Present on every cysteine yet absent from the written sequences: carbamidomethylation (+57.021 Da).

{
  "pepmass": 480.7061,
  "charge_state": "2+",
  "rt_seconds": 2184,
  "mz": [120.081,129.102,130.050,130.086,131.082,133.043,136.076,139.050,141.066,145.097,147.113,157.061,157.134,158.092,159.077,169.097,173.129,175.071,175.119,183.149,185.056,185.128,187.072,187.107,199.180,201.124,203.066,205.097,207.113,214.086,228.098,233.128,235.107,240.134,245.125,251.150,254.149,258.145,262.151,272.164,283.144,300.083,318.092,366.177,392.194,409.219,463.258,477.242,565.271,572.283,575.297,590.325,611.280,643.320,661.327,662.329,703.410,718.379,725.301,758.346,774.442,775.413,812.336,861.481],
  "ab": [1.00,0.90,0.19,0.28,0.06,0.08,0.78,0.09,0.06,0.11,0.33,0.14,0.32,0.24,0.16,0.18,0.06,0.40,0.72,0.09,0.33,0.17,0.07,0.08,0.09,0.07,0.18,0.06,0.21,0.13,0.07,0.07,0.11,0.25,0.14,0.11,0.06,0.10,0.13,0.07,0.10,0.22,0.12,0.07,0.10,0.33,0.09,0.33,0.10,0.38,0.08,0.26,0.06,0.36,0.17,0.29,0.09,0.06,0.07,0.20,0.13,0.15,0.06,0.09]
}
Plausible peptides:
#1 DSDAYFSR | 99%
Calculated monoisotopic mass: 959.3985 Da | Explained intensity: 49% | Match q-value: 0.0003 | Organism: Treponema denticola | Observed mass: 959.398 Da
Labelled peaks: imm(F) = 120.081; imm(Y) = 136.076; y1-NH3 = 158.092; DA-CO internal = 159.077; a2 = 175.071; y1 = 175.119; b2-H2O = 185.056; DA internal = 187.072; b2 = 203.066; AY-CO internal = 207.113; AY internal = 235.107; y2-NH3 = 245.125; y2 = 262.151; b3-H2O = 300.083; b3 = 318.092; y3-NH3 = 392.194; y3 = 409.219; y4 = 572.283; y5 = 643.320; y6 = 758.346

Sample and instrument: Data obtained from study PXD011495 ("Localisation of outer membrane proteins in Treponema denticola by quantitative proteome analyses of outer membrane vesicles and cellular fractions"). The sample originates from Treponema denticola ATCC 35405. Conditions of this sample: strain: ATCC 35405. The proteins were cleaved with trypsin. Mass spectrometer: Q Exactive.